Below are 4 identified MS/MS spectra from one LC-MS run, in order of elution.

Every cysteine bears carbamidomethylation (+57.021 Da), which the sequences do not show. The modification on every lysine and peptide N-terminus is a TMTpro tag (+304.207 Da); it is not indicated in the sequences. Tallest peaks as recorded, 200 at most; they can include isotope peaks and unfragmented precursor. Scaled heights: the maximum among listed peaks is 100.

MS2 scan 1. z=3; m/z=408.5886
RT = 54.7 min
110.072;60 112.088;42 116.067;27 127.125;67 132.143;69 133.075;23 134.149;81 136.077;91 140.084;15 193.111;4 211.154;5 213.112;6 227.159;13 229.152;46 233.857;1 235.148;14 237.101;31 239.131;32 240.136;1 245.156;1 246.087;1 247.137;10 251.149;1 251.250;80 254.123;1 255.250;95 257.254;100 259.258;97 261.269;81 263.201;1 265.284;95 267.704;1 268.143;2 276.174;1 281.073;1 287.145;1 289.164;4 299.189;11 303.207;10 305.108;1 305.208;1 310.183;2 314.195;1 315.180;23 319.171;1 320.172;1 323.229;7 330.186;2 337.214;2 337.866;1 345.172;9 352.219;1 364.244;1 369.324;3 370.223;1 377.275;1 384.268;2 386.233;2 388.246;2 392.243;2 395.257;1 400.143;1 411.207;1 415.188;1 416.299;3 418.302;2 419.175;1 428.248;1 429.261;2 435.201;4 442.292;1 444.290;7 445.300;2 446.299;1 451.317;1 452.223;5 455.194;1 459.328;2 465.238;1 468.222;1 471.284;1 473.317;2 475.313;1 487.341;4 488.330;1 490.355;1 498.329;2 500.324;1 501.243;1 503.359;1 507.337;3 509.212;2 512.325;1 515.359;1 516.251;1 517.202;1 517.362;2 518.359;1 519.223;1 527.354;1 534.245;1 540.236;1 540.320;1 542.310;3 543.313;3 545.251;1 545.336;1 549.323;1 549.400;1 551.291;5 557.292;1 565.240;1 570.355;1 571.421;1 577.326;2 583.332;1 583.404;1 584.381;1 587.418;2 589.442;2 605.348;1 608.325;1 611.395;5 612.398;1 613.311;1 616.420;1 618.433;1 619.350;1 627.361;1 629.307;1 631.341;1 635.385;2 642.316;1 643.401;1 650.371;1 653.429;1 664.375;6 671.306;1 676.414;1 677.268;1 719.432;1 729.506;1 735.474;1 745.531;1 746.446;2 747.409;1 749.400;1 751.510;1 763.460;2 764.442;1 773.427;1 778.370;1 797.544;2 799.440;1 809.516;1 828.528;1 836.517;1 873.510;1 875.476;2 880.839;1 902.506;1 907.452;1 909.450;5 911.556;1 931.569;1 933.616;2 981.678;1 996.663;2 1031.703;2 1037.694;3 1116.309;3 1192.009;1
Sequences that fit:
1) RVLVYGGR, 90%
Calculated mass: 1222.7471 Da
Error: -2.5 ppm
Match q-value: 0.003
Peak annotations: immonium Y = 136.08; reporter ion = 134.15; reporter ion = 132.14; reporter ion = 127.13; immonium R-NH3 = 112.09; y6 = 664.38; y5 = 551.29; y4 = 452.22; y4-NH3 = 435.20; y3 = 289.16

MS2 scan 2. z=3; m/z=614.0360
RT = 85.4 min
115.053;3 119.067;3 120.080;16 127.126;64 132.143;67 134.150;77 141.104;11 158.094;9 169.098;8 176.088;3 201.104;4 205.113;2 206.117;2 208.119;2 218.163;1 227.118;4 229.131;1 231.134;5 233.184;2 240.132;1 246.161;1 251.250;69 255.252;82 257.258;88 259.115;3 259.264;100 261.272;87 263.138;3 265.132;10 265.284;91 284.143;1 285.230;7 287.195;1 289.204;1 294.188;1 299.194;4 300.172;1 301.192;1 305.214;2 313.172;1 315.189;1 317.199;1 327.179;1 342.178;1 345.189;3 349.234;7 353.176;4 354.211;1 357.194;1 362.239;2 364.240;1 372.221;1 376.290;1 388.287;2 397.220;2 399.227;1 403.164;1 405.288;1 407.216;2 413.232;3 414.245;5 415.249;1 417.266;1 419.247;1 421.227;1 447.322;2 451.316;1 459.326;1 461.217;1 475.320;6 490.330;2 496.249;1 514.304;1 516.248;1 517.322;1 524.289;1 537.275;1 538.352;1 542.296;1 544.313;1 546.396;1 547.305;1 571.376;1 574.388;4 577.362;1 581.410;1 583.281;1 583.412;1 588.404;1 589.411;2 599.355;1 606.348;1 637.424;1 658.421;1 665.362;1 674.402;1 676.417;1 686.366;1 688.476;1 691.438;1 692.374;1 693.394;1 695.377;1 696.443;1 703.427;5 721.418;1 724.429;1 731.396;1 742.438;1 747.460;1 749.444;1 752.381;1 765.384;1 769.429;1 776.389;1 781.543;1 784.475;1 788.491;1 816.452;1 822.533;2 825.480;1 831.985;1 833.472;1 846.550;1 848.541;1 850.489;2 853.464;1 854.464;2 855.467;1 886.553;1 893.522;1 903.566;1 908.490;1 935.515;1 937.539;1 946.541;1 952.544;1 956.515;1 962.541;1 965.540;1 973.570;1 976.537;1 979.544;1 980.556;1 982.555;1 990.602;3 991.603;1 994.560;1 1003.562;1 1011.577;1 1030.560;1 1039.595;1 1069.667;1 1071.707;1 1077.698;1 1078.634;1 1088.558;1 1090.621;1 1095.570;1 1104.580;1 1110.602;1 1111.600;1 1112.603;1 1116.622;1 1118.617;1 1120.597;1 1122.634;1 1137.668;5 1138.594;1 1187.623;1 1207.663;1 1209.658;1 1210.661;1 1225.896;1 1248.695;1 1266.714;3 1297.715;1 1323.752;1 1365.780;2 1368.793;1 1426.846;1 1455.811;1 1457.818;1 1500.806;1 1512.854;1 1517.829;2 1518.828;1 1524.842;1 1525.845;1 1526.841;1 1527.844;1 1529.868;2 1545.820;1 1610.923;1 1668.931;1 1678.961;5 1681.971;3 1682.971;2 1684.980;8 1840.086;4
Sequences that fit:
1) GIVEFSGKPAAR, 90%
Calculated mass: 1839.0864 Da
Error: -0.1 ppm
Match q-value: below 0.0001
Peak annotations: reporter ion = 134.15; reporter ion = 132.14; reporter ion = 127.13; immonium F = 120.08; y1-NH3 = 158.09; b2 = 475.32; b4 = 703.43; y4 = 414.25; y8 = 1137.67; precursor = 1840.09; b3 = 574.39; y9 = 1266.71; y7 = 990.60; b1 = 362.24; a2 = 447.32; y10 = 1365.78; y4-NH3 = 397.22; b5 = 850.49; intact tag = 305.21; y2-NH3 = 229.13; b8 = 1426.85; y6 = 903.57; b7-H2O = 976.54; b6 = 937.54; b7 = 994.56; y7-NH3 = 973.57; a3 = 546.40; y5 = 846.55; y6-NH3 = 886.55; y7 13C = 991.60; y4 13C = 415.25; y9-H2O = 1248.70

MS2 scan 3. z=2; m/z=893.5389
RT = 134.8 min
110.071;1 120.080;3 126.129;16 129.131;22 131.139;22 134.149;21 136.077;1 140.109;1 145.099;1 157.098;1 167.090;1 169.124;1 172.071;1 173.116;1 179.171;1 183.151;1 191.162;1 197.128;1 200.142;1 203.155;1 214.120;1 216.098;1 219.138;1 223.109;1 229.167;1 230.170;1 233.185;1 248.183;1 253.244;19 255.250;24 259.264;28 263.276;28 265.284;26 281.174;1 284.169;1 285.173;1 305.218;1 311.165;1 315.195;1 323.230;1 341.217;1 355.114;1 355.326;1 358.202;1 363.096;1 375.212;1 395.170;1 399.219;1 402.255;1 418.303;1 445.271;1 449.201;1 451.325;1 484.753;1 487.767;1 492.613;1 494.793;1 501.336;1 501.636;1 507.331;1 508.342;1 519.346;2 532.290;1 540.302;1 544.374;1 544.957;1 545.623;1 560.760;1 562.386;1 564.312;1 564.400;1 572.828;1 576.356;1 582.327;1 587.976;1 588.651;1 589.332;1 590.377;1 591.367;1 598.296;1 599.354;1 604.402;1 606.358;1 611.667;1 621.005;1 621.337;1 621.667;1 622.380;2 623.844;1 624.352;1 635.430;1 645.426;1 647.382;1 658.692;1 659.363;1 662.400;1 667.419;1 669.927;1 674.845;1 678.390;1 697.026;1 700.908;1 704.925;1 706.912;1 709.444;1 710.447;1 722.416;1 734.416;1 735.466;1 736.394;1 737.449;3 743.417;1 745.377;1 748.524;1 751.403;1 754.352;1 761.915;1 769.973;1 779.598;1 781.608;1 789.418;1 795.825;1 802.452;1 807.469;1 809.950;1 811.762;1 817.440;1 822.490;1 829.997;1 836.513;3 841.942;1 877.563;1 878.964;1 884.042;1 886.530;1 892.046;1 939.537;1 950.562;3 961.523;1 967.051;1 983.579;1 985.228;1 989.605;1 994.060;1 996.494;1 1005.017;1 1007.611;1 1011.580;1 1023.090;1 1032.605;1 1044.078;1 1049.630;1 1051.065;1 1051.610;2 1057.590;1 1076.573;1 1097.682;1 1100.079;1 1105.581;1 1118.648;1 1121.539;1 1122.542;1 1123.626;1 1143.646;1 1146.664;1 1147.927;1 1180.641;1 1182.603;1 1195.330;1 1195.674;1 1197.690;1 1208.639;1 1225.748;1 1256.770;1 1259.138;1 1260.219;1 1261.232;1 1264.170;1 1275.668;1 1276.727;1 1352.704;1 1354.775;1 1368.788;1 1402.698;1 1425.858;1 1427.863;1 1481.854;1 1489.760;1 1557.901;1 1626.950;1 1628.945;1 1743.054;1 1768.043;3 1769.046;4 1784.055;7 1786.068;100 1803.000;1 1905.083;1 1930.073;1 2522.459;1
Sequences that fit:
1) LTAFVNTLNGK, 90%
Calculated mass: 1785.0646 Da
Error: -0.7 ppm
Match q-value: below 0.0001
Peak annotations: precursor = 1786.07; reporter ion = 131.14; reporter ion = 129.13; reporter ion = 134.15; reporter ion = 126.13; b5 = 836.51; b6 = 950.56; immonium F = 120.08; b4 = 737.45; y3 = 622.38; b7 = 1051.61; b2 = 519.35; y7 = 1049.63; y1 = 451.33; b3 = 590.38; y4 = 735.47; y2 = 508.34; b1 = 418.30; b2-H2O = 501.34; a3 = 562.39; y10 = 1368.79; y7-NH3 = 1032.61; b8-H2O = 1146.66

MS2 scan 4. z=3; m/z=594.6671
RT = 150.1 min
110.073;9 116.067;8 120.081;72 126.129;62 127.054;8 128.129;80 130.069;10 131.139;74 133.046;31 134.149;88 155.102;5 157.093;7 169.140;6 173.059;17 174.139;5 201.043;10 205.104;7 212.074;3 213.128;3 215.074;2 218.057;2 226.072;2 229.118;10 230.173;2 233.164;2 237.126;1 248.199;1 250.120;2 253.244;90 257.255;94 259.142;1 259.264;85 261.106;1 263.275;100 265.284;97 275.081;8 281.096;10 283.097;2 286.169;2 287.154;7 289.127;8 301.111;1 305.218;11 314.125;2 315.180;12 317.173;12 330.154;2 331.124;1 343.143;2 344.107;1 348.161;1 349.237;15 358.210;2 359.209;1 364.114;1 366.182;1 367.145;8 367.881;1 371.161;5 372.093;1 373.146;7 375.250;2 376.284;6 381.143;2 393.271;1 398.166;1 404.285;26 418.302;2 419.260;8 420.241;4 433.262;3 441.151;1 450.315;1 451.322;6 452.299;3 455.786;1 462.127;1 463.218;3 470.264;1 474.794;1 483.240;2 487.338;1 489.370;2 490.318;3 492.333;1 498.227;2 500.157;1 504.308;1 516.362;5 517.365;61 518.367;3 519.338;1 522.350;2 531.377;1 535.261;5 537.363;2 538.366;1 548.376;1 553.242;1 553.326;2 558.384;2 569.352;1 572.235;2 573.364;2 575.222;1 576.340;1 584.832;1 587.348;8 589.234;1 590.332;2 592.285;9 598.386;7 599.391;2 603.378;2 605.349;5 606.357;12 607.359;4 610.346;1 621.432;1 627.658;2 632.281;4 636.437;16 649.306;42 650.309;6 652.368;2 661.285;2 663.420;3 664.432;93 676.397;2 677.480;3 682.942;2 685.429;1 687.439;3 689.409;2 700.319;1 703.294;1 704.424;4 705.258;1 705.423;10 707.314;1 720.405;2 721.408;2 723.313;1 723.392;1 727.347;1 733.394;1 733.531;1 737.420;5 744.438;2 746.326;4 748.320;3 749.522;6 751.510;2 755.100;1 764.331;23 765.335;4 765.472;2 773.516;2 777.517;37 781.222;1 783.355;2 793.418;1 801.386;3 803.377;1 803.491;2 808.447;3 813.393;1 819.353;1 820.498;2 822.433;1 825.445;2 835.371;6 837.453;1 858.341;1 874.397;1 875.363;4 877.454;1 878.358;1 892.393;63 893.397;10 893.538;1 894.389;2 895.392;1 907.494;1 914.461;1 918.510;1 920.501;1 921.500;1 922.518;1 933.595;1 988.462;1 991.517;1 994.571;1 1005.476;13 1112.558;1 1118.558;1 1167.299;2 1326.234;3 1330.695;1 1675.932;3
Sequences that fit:
1) VLFLLGADGGCVTR, 99%
Calculated mass: 1780.9830 Da
Error: -2.0 ppm
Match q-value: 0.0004
Peak annotations: b3 = 664.43; reporter ion = 134.15; reporter ion = 128.13; reporter ion = 131.14; immonium F = 120.08; y9 = 892.39; reporter ion = 126.13; b2 = 517.37; y6 = 649.31; b4 = 777.52; b1 = 404.29; y7 = 764.33; a3 = 636.44; y10 = 1005.48; y9 13C = 893.40; y5 = 592.29; internal-GGC = 275.08; y8 = 835.37; y6 13C = 650.31; a4 = 749.52; a1 = 376.28; y4 = 535.26; y7 13C = 765.34; y9-NH3 = 875.36; y6-NH3 = 632.28; y7-H2O = 746.33; b2 13C = 518.37; a2 = 489.37; y3-NH3 = 358.21; y2-NH3 = 259.14; y11 = 1118.56; internal-GADG = 301.11

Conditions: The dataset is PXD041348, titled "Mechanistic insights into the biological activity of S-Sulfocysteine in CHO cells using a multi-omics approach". Organism: Cricetulus griseus. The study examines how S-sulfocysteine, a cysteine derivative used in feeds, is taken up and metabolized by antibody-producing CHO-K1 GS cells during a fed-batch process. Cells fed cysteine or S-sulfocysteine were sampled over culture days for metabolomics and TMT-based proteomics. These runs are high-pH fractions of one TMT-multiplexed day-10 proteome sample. Conditions of this sample: run type: fraction series; strain: CHO-K1 GS; material: cells; extract: tryptic peptides, high pH reversed-phase fraction; fraction: fraction 4. Protein cleavage by trypsin. The instrument used was timsTOF Pro.